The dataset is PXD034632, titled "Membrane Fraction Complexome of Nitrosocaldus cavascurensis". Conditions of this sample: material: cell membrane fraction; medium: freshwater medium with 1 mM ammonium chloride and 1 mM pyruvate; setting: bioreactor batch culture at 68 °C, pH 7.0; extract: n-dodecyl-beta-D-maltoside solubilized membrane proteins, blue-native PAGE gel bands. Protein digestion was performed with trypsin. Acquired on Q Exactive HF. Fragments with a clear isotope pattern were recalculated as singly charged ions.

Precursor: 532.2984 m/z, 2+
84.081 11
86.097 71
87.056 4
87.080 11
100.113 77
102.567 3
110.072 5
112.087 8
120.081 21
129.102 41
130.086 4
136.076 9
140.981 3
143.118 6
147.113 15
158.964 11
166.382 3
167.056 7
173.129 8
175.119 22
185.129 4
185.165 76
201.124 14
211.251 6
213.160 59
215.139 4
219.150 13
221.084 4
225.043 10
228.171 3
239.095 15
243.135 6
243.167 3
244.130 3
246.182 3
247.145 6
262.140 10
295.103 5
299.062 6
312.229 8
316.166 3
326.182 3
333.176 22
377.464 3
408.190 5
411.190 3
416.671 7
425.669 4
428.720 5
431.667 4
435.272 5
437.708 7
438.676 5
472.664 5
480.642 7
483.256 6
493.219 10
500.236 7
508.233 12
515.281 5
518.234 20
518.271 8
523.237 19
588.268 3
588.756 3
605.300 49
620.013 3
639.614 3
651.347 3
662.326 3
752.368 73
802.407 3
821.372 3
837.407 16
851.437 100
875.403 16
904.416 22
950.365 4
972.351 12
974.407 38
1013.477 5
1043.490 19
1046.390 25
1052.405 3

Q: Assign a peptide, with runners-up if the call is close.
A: VIVFSGQSAR [99%]

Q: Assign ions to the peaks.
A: imm L/I = 86.097 | imm R-NH3 = 112.087 | imm F = 120.081 | y1 = 175.119 | a2 = 185.165 | b2 = 213.160 | internal VF-CO = 219.150 | internal VF = 247.145 | b3 = 312.229 | y3-NH3 = 316.166 | y5 = 518.271 | y6 = 605.300 | y7 = 752.368 | y8 = 851.437

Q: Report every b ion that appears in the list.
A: b2 and b3.